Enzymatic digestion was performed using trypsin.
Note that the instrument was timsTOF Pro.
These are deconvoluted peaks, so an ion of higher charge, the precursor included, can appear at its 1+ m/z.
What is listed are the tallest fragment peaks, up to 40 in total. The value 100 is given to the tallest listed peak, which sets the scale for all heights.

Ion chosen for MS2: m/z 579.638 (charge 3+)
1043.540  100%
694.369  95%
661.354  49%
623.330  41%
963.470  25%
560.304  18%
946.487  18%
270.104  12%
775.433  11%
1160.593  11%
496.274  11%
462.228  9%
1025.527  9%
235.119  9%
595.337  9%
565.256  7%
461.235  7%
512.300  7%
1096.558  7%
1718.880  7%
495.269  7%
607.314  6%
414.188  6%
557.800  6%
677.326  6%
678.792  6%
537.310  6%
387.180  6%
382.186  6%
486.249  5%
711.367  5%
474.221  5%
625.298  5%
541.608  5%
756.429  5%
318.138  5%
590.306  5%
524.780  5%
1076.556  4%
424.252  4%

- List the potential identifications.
  PHFLQAPGDLTVQEGK
Confidence: 99%

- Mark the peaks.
  235.119 [b2+]; 382.186 [b3+]; 461.235 [y4+]; 495.269 [b4+]; 560.304 [y5+]; 595.337 [a5+]; 623.330 [b5+]; 661.354 [y6+]; 694.369 [b6+]; 756.429 [y7-H2O+]; 946.487 [y9+]; 963.470 [b9+]; 1025.527 [y10-H2O+]; 1043.540 [y10+]; 1076.556 [b10+]; 1096.558 [y11-H2O+]

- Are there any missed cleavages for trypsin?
  Missed cleavages: none.

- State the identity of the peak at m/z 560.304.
  For m/z 560.304, the assignment is y5+: the last 5 residues (VQEGK), charge 1+.

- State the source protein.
  Palladin (PALLD, Q8WX93), residues 1135 to 1150.

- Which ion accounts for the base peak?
  What appears at m/z 1043.540 is y10+, namely the last 10 residues (PGDLTVQEGK), charge 1+.